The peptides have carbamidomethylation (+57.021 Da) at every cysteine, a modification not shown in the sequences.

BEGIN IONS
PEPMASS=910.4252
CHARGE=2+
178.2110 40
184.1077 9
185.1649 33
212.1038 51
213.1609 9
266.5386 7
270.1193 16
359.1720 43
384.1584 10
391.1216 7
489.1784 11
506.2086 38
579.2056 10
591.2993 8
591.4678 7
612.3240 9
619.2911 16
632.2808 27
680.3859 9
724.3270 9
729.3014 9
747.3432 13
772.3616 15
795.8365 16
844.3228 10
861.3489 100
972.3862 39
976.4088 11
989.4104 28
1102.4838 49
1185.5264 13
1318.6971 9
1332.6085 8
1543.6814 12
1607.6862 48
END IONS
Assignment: VIPNFM[+15.9949]LQGGDFTNHN - high, 85%; or anything else - very low, 15%
Measured neutral mass: 1818.836 Da
Identified fragments:
mz,ion
184.1077,internal PN-CO
185.1649,a2
212.1038,internal PN
213.1609,b2
270.1193,y2
359.1720,internal PNF
384.1584,y3
506.2086,internal PNFM[+15.9949]
619.2911,internal PNFM[+15.9949]L
632.2808,y5
729.3014,y6-H2O
795.8365,y14-NH3++
844.3228,y8-NH3
861.3489,y8
972.3862,y9-NH3
989.4104,y9
1102.4838,y10
1185.5264,y11-CH4SO
1543.6814,y14-CH4SO
1607.6862,y14

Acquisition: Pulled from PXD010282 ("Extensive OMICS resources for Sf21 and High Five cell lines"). Organisms in this study: Spodoptera frugiperda and Trichoplusia ni. Sample conditions: strain: High Five; material: cells; extract: tryptic peptides, high pH reversed-phase prefractionated; method: MaxQuant Andromeda peak list, HCD FTMS. The peptides result from digestion with trypsin. Fragment m/z values are singly charged equivalents where a charge could be assigned, and as recorded otherwise.